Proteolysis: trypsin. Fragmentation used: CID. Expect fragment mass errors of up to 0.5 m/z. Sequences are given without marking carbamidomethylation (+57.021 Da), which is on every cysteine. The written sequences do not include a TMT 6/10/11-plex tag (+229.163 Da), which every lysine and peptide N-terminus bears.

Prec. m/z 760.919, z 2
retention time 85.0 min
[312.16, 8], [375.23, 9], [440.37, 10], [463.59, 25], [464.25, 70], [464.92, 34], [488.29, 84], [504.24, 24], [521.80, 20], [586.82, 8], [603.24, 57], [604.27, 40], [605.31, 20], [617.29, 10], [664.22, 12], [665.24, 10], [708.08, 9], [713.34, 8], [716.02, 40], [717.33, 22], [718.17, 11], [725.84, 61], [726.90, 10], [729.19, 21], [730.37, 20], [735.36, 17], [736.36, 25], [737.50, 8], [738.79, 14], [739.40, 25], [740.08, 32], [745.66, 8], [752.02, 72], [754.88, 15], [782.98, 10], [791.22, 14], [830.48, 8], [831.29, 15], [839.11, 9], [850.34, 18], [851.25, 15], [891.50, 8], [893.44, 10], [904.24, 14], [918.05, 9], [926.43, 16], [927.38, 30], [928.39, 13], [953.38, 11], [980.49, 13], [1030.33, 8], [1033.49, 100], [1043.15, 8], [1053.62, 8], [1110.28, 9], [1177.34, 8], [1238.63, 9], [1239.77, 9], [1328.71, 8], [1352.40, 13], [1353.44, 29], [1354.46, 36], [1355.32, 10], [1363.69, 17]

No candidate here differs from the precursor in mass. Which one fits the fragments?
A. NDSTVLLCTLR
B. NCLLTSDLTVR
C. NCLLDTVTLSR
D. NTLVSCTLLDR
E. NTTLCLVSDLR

B.

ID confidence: secure, 99%
Fragment assignments: [(1033.49, "b7+"), (488.29, "y4+"), (752.02, "prec-H2O++"), (603.24, "y5+"), (504.24, "b2+"), (730.37, "b4+"), (831.29, "b5+"), (617.29, "b3+"), (375.23, "y3+"), (1328.71, "b10-H2O+"), (713.34, "b4-NH3+")]